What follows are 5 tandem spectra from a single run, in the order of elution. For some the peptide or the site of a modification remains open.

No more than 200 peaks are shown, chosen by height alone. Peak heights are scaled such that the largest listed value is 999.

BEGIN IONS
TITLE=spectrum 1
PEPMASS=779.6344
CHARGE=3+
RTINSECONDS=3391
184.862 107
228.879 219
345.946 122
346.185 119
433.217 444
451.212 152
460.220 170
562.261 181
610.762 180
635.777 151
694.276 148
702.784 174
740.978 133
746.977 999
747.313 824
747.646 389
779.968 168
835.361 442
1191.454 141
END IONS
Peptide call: RFEENKDEGDS[Phospho]DGSEESGNR - fairly confident
Elemental formula: C87H134N29O45P; Protein's organism: Caenorhabditis elegans; Neutral mass: 2335.881 Da
Fragment matches:
m/z 346.185: y3
m/z 433.217: b3
m/z 451.212: b7-H2O^2
m/z 460.220: b7^2
m/z 562.261: b4
m/z 610.762: b10^2
m/z 694.276: b11^2
m/z 702.784: b12-H3PO4^2
m/z 746.977: prec-H3PO4^3
m/z 747.313: prec-H3PO4^3+i
m/z 747.646: prec-H3PO4^3+2i
m/z 835.361: y8
m/z 1191.454: y12-H3PO4

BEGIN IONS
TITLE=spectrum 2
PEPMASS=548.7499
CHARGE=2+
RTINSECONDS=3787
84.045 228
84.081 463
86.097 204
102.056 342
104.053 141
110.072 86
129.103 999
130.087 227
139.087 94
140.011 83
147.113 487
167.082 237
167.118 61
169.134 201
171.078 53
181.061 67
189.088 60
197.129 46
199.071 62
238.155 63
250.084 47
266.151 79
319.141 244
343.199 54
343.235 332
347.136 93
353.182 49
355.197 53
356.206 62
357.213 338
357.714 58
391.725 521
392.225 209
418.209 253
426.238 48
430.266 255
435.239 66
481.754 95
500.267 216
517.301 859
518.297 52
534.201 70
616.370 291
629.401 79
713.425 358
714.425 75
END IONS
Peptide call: ESS[Phospho]PVSSPVK - fairly confident; or ES[Phospho]SPVSSPVK - doubtful
The peaks do not settle the modification site.
Elemental formula: C43H74N11O20P; Neutral mass: 1095.485 Da
Fragment matches for the first candidate:
m/z 84.045: E-H2O immonium
m/z 84.081: K-NH3 immonium
m/z 102.056: a1
m/z 129.103: y1-H2O
m/z 130.087: y1-NH3
m/z 147.113: y1
m/z 169.134: PV-CO internal
m/z 189.088: a2
m/z 197.129: PV internal
m/z 199.071: b2-H2O
m/z 343.235: y3
m/z 357.213: y7^2
m/z 357.714: y7^2+i
m/z 391.725: y8-H3PO4^2
m/z 392.225: y8-H3PO4^2+i
m/z 430.266: y4
m/z 435.239: y9-H3PO4^2
m/z 500.267: y5-NH3
m/z 517.301: y5
m/z 616.370: y6
m/z 713.425: y7
m/z 714.425: y7+i

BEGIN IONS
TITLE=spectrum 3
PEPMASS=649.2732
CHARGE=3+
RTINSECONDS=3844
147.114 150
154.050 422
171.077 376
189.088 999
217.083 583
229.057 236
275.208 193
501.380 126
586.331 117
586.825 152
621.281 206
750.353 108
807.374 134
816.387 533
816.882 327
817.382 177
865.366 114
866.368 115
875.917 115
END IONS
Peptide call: SEDDDDTRNS[Phospho]DDILKK - tentative; or SEDDDDT[Phospho]RNSDDILKK - doubtful
The peaks do not settle the modification site.
Protein's organism: Caenorhabditis elegans; Neutral mass: 1944.798 Da
Fragment matches for the first candidate:
m/z 147.114: y1
m/z 189.088: a2
m/z 217.083: b2
m/z 275.208: y2
m/z 501.380: y4
m/z 586.331: y10-H3PO4^2
m/z 750.353: y12^2
m/z 816.387: y14-H3PO4^2
m/z 816.882: y14-H3PO4^2+i
m/z 817.382: y14-H3PO4^2+2i
m/z 865.366: y14^2

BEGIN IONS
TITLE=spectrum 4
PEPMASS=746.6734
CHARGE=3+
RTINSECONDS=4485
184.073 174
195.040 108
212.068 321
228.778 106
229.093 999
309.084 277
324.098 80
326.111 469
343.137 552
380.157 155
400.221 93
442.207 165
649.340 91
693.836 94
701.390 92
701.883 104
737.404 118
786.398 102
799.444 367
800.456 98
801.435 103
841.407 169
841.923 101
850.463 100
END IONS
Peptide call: NNNVQAIS[Phospho]LHST[Phospho]PDRNVAK - tentative; or NNNVQAISLHS[Phospho]T[Phospho]PDRNVAK - doubtful; or NNNVQAIS[Phospho]LHS[Phospho]TPDRNVAK - doubtful
The peaks do not settle the modification site.
Protein's organism: Caenorhabditis elegans; Neutral mass: 2236.998 Da
Fragment matches for the first candidate:
m/z 212.068: b2-NH3
m/z 229.093: b2
m/z 326.111: b3-NH3
m/z 343.137: b3
m/z 400.221: y7^2
m/z 442.207: b4
m/z 693.836: y12-H3PO4^2
m/z 799.444: y7

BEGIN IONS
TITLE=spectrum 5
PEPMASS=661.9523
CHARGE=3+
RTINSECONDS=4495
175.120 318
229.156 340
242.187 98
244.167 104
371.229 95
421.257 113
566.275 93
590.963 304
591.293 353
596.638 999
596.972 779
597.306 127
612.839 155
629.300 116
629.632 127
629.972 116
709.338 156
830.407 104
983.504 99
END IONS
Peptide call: KLES[Phospho]AQSADS[Phospho]EEKFVR - doubtful; or KLES[Phospho]AQS[Phospho]ADSEEKFVR - doubtful; or KLESAQS[Phospho]ADS[Phospho]EEKFVR - doubtful
The peaks do not settle the modification site.
Protein's organism: Caenorhabditis elegans; Neutral mass: 1982.835 Da
Fragment matches for the first candidate:
m/z 175.120: y1
m/z 242.187: b2
m/z 371.229: b3
m/z 421.257: y3
m/z 629.300: prec-H3PO4^3
m/z 629.632: prec-H3PO4^3+i
m/z 629.972: prec-H3PO4^3+2i

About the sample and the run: The analysed material came from Caenorhabditis elegans. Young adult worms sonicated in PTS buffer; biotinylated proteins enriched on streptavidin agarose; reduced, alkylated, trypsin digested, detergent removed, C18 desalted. Recorded for this sample: material: whole animals, neuronal proteins labelled by TurboID; genotype: pan-neuronal pkc-1(A160E) gain of function; pan-neuronal TurboID; time: young adult; extract: streptavidin-enriched proteins, phosphopeptides. Enzymatic digestion was performed using trypsin. How were the spectra acquired? On Q Exactive HF, using HCD.